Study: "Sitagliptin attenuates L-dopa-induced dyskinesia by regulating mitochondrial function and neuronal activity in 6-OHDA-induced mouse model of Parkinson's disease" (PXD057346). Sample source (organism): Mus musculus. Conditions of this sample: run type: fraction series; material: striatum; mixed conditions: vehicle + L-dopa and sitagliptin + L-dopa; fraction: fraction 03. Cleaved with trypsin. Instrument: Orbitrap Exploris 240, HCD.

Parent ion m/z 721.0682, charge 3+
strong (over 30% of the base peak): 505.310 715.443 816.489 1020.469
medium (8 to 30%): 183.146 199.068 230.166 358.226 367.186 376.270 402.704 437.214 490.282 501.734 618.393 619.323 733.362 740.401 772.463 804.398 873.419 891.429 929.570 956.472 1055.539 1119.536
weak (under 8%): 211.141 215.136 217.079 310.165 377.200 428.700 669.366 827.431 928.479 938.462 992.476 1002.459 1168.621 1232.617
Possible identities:
#1 (+229.16)-M(+15.99)IENASEVLITPLEK(+229.16) [99%]
Mods: a TMT 6/10/11-plex tag on the N-terminus, oxidation on M1 and a TMT 6/10/11-plex tag on K15; Molecular formula: C90[13C]8H167N19[15N]2O30S; Calculated mass: 2160.2118 Da; Explained intensity: 87%; Backbone bonds with an ion: 14 of 14; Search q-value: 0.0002; From protein: Rho GTPase-activating protein 26 (Arhgap26, Q6ZQ82); Position in protein: 104-118; Taxon: Mus musculus; Observed mass: 2160.183 Da; Order not shown by the fragments: none
Fragment ions: 183.146 [int(PL-CO)], 199.068 [int(SE-H2O)], 211.141 [int(PL)], 215.136 [int(IT)], 217.079 [int(SE)], 230.166 [intact tag], 358.226 [y4++], 376.270 [y1], 377.200 [b1], 490.282 [b2], 505.310 [y2], 618.393 [y3], 619.323 [b3], 669.366 [b4-CH4SO], 715.443 [y4], 733.362 [b4], 740.401 [b5-CH4SO], 804.398 [b5], 816.489 [y5], 827.431 [b6-CH4SO], 873.419 [b6-H2O], 891.429 [b6], 929.570 [y6], 956.472 [b7-CH4SO], 992.476 [a7], 1002.459 [b7-H2O], 1020.469 [b7], 1055.539 [b8-CH4SO], 1119.536 [b8], 1168.621 [b9-CH4SO], 1232.617 [b9]